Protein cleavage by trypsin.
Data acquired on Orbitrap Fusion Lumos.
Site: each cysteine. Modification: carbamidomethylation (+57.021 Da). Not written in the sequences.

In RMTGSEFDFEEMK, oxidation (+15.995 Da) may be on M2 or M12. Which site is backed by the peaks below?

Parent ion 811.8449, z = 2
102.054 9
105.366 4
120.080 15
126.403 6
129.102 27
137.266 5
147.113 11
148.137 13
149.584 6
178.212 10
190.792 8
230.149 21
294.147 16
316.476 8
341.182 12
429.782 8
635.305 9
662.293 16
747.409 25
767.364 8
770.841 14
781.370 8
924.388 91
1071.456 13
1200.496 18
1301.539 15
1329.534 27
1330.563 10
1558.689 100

Take b6 at 662.293, b8 at 924.388 and b11 at 1329.534: this evidence fits M12 and not M2. Site assignment: M12 (RMTGSEFDFEEM(ox)K).

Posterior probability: 99%
Explained peaks:
* 924.388 = b8
* 129.102 = y1-H2O
* 1329.534 = b11
* 230.149 = y2-CH4SO
* 1200.496 = b10
* 662.293 = b6
* 294.147 = y2
* 1301.539 = a11
* 120.080 = Imm-F
* 1071.456 = b9
* 147.113 = y1
* 102.054 = Imm-E
* 635.305 = y5-CH4SO